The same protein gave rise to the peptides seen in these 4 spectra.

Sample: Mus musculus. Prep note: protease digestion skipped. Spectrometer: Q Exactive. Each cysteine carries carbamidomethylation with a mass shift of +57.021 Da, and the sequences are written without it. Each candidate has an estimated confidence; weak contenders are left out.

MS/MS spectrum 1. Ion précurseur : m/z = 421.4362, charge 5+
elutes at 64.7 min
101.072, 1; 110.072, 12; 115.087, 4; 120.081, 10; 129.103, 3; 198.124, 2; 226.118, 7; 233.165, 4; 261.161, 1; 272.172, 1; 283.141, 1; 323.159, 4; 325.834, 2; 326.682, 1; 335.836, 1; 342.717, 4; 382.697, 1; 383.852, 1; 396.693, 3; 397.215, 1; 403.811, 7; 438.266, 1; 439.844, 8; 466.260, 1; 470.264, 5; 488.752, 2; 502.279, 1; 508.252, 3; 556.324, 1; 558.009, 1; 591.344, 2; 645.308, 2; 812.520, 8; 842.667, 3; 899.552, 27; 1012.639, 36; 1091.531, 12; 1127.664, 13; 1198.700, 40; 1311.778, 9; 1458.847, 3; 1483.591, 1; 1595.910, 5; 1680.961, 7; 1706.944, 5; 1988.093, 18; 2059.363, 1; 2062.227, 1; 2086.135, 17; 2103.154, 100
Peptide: PQGPQHFIADLSKKQRPR (near certain, 99%)
Assigned peaks: 272.172 is y2 | 342.717 is y5 2+ | 812.520 is y6 | 899.552 is y7 | 1012.639 is y8 | 1127.664 is y9 | 1198.700 is y10 | 1311.778 is y11 | 1458.847 is y12 | 1595.910 is y13 | 226.118 is b2 | 283.141 is b3 | 508.252 is b5 | 645.308 is b6 | 323.159 is b6 2+ | 396.693 is b7 2+ | 488.752 is b9 2+ | 1091.531 is b10 | 591.344 is y10-NH3 2+ | 1706.944 is y14-NH3 | 1988.093 is y17-H2O | 198.124 is a2 | 2103.154 is precursor | 233.165 is int(FI-CO) | 261.161 is int(FI) | 101.072 is imm(Q) | 110.072 is imm(H) | 120.081 is imm(F)

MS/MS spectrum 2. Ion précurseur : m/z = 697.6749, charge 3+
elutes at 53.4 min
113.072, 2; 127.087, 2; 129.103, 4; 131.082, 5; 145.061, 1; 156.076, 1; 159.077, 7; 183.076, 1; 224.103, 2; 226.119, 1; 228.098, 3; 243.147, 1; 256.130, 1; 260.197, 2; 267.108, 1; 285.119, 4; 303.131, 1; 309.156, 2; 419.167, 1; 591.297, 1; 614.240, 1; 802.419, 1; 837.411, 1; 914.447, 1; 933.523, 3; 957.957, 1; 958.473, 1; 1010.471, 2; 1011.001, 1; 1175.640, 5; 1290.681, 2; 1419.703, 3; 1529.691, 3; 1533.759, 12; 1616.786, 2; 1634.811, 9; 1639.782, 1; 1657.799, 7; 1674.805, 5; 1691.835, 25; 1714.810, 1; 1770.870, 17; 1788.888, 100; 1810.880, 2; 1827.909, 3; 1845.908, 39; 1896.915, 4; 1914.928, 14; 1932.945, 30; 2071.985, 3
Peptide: ASSGPGTNEDLEQRQFNKL (near certain, 99%)
Assigned peaks: 260.197 is y2 | 933.523 is y7 | 1175.640 is y9 | 1290.681 is y10 | 1533.759 is y12 | 1634.811 is y13 | 1691.835 is y14 | 1788.888 is y15 | 1845.908 is y16 | 1932.945 is y17 | 159.077 is b2 | 303.131 is b4 | 1616.786 is y13-H2O | 1674.805 is y14-NH3 | 837.411 is y14-H2O 2+ | 1770.870 is y15-H2O | 1827.909 is y16-H2O | 914.447 is y16-H2O 2+ | 1914.928 is y17-H2O | 957.957 is y17-H2O 2+ | 958.473 is y17-NH3 2+ | 228.098 is b3-H2O | 285.119 is b4-H2O | 131.082 is a2 | 145.061 is int(SG) | 243.147 is int(NK) | 256.130 is int(PGT) | 614.240 is int(PGTNED)

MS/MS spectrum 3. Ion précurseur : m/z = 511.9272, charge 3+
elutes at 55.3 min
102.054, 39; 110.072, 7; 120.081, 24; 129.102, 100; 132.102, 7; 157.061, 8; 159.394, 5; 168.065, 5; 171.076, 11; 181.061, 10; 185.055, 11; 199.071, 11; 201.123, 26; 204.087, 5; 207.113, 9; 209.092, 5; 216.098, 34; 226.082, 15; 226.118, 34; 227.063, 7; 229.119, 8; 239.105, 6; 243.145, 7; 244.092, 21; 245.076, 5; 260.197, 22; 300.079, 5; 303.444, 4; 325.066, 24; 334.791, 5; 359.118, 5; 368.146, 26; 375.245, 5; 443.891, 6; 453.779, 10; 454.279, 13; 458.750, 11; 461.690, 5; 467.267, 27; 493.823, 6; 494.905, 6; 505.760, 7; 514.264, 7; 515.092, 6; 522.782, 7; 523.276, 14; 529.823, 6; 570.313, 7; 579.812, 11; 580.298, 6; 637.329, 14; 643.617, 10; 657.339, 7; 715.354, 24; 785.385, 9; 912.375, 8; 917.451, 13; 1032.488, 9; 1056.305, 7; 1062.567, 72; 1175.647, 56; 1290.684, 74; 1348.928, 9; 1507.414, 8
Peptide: NEDLEQRQFNKL (near certain, 99%)
Assigned peaks: 132.102 is y1 | 260.197 is y2 | 467.267 is y7 2+ | 1062.567 is y8 | 1175.647 is y9 | 1290.684 is y10 | 244.092 is b2 | 359.118 is b3 | 458.750 is y7-NH3 2+ | 522.782 is y8-H2O 2+ | 523.276 is y8-NH3 2+ | 579.812 is y9-NH3 2+ | 637.329 is y10-NH3 2+ | 226.082 is b2-H2O | 227.063 is b2-NH3 | 216.098 is a2 | 201.123 is int(DL-CO) | 229.119 is int(DL) | 243.145 is int(NK) | 245.076 is int(ED) | 102.054 is imm(E) | 120.081 is imm(F)

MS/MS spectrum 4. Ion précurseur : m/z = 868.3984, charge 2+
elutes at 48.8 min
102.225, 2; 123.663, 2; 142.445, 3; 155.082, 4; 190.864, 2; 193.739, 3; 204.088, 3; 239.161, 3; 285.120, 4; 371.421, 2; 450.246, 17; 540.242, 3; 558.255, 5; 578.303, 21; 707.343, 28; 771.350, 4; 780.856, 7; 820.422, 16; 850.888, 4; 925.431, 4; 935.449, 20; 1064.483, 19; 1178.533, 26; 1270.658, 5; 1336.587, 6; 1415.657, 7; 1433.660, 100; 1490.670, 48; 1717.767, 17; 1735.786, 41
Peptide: ASSGPGTNEDLEQRQF (near certain, 99%)
Assigned peaks: 450.246 is y3 | 578.303 is y4 | 707.343 is y5 | 820.422 is y6 | 935.449 is y7 | 1064.483 is y8 | 1178.533 is y9 | 1336.587 is y11 | 1433.660 is y12 | 1490.670 is y13 | 558.255 is b7 | 1415.657 is y12-H2O | 780.856 is y14-NH3 2+ | 285.120 is b4-H2O | 540.242 is b7-H2O | 155.082 is int(GP)

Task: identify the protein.
Gastrin (Gast, P48757).

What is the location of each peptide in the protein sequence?
ASSGPGTNEDLEQRQF (32-47), ASSGPGTNEDLEQRQFNKL (32-50), NEDLEQRQFNKL (39-50), PQGPQHFIADLSKKQRPR (62-79).

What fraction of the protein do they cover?
Covered residues: 37/101 (37%).